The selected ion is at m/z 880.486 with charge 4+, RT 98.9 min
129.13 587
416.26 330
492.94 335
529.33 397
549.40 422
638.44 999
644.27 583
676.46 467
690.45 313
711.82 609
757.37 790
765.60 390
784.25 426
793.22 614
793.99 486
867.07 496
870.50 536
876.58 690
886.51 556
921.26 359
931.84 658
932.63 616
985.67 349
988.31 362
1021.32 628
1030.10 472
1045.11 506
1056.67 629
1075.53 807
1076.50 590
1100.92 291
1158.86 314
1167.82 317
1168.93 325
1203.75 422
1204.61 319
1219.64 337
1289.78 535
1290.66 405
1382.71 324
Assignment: KGFTPLILAATAGHVGVVEILLDKGADIEAQSER - 0.90
Elemental formula: C157H260N42O49; Calculated mass: 3517.9144 Da; Share of listed intensity explained: 38%; Bonds covered: 12 of 33; Neutral mass: 3517.915 Da; Stretches of unproven order: K1-L6, A10-V15, G16-V18, G25-R34
Fragment ions: 644.27 (b6) | 757.37 (b7) | 867.07 (b18^2) | 870.50 (b8) | 931.84 (b19^2) | 988.31 (b20^2) | 1021.32 (y19^2) | 1045.11 (b21^2) | 1075.53 (y10) | 1076.50 (y10 isotope) | 1100.92 (b22^2) | 1158.86 (b23^2) | 1203.75 (y23^2 or y11) | 1289.78 (y25^2)

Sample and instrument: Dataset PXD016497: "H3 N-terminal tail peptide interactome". Organism(s): Xenopus laevis. Experimental condition: material: egg extract; extract: biotinylated H3.3 N-terminal tail peptide pull-down, streptavidin beads. Enzyme: trypsin. MS2 spectra: HCD, acquired on Orbitrap Fusion. Fragment m/z values are accurate only to about 0.5.